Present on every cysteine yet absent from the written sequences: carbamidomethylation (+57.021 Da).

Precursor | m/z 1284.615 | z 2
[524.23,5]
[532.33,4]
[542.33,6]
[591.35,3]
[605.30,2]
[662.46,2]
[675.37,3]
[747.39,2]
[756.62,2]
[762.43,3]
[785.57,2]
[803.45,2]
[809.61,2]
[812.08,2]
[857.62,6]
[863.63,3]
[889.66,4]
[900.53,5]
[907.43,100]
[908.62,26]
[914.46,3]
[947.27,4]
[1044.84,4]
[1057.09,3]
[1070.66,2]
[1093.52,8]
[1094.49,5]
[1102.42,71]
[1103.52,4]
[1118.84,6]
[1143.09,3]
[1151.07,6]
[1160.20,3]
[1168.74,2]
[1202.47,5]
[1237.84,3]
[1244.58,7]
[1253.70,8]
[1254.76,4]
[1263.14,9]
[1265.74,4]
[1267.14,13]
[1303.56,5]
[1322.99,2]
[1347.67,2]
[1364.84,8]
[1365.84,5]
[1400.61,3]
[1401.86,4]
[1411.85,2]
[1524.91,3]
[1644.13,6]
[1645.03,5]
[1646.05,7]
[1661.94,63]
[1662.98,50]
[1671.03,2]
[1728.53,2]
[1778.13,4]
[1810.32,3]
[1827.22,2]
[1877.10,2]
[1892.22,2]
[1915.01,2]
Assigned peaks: 524.23 is y4-H2O, 532.33 is b4, 542.33 is y4, 907.43 is b7, 908.62 is b7 13C, 1093.52 is y10-H2O or y19-H2O++, 1102.42 is y19++, 1168.74 is y11, 1265.74 is y12-NH3, 1400.61 is b11, 1411.85 is y13, 1524.91 is y14, 1661.94 is y15, 1662.98 is y15 13C
Matches: {"SYDR(+10.01)PYDHLENGVNGVTVEDIR(+10.01)": "90%"}
Modified residues: a heavy SILAC label on R4 and a heavy SILAC label on R22; Cleavages seen: 7 of 21; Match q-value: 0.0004; From protein: D-alanine aminotransferase (dat, P63511); Protein positions: 118-139; Precursor neutral mass: 2567.215 Da

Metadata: Taxonomy: Staphylococcus aureus subsp. aureus str. Newman. Proteolytic enzyme: trypsin. Fragment m/z values are accurate only to about 0.5.